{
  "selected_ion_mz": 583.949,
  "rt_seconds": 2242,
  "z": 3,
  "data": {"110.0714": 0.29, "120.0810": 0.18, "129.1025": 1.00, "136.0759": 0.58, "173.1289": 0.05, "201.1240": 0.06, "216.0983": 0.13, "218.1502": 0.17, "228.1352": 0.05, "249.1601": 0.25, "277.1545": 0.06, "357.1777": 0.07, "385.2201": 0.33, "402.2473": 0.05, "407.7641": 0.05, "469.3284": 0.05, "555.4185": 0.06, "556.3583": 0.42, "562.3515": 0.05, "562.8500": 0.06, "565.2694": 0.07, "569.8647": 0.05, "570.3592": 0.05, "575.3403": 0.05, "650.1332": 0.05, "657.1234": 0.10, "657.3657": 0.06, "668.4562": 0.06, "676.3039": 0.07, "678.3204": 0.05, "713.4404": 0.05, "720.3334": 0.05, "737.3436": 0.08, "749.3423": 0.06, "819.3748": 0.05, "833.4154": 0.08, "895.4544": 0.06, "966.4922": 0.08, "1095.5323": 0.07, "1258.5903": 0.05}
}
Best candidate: IYTNYEAGKDDYVKA (0.90)
PTMs: none | Molecular formula: C79H116N18O27 | Theoretical neutral mass: 1748.8257 Da | Matched intensity: 28% | Taxon: Homo sapiens | Observed mass: 1748.825 Da | Order not shown by the fragments: I1-Y2, T3-N4, G8-V13, K14-A15
Interpreted peaks: immonium Y 136.08, a2 249.16, y2 218.15, y9 966.49, y13^2 737.34, y10 1095.53, y8 895.45, y2-17 201.12, b2 277.15, y11 1258.59

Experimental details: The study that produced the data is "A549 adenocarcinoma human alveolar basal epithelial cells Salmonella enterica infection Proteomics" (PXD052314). Organisms in this study: Escherichia coli and Homo sapiens. Protease: none. Precursors were fragmented using HCD; instrument: Orbitrap Exploris 480.